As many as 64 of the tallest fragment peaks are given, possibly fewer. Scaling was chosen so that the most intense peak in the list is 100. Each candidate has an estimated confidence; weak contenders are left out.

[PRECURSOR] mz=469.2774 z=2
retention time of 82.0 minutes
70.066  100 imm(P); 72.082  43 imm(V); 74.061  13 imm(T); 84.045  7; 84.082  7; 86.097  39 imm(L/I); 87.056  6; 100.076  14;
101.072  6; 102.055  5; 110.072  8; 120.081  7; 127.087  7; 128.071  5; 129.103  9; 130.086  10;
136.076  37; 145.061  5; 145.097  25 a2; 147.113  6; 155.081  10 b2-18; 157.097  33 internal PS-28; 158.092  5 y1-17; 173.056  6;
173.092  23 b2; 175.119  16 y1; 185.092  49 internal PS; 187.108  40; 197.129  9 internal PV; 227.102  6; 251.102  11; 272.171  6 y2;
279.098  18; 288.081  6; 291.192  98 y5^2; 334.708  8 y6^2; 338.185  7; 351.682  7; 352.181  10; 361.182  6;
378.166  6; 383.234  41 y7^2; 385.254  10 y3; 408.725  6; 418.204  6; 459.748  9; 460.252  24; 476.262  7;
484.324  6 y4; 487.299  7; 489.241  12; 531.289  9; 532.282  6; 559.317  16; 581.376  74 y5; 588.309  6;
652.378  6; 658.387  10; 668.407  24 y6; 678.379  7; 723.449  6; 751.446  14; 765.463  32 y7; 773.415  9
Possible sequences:
  ATPSPVLPR, probability 99%
PTMs: none
Calculated monoisotopic mass: 936.5393 Da
Precursor mass error: +1.0 ppm
Matched intensity: 61%
Bonds covered: 7 of 8
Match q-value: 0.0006
Observed mass: 936.540 Da
Order taken from the database: A1-T2

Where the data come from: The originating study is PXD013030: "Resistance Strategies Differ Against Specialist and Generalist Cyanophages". Sample details: organism: Synechococcus; treatment: cyanophage infection. Enzyme used for proteolysis: trypsin. Spectra from Q Exactive, fragmentation method HCD.